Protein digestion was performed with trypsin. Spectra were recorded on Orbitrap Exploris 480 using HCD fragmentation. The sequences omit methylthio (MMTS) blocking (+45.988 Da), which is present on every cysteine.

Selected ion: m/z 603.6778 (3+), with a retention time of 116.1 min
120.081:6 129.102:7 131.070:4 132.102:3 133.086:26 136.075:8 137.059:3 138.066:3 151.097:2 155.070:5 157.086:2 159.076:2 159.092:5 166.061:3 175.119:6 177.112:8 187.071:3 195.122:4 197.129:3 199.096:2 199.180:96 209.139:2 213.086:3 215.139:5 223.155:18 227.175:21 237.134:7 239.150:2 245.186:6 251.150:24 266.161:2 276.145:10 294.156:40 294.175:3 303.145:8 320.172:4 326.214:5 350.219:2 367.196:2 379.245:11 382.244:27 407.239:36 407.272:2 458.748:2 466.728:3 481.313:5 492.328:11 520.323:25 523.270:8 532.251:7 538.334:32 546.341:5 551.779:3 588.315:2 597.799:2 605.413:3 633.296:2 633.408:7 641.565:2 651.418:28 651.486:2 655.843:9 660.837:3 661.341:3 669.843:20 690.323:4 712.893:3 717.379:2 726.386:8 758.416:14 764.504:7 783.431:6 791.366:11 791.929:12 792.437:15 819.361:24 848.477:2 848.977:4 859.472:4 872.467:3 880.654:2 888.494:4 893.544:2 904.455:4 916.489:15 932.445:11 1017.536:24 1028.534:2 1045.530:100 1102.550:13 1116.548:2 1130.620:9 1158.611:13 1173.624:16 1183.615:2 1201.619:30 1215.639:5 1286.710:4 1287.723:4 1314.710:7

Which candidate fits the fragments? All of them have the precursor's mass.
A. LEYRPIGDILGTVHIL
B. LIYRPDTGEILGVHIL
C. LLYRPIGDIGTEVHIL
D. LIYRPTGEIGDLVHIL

Answer: B
In terms of matched b and y ions, the counts are 5 for A, 20 for B, 8 for C and 9 for D.

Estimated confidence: confident
Labelled peaks:
132.102,y1
136.075,imm Y
159.076,internal-TG
187.071,internal-GE
199.180,a2
209.139,internal-VH-CO
213.086,internal-PD
223.155,internal-HI-CO
227.175,b2
237.134,internal-VH
245.186,y2
251.150,internal-HI
294.156,internal-GVH
320.172,internal-YR
326.214,y6^2+
350.219,internal-VHI
382.244,y3
407.239,internal-LGVH
458.748,b8^2+
481.313,y4
523.270,b9^2+
532.251,internal-YRPD
538.334,y5
546.341,b4
651.418,y6
758.416,b6
764.504,y7
791.929,y14^2+
792.437,y14^2+ iso1
848.477,y15^2+
848.977,y15^2+ iso1
859.472,b7
888.494,a8
893.544,y8
916.489,b8
1017.536,a9
1045.530,b9
1130.620,a10
1158.611,b10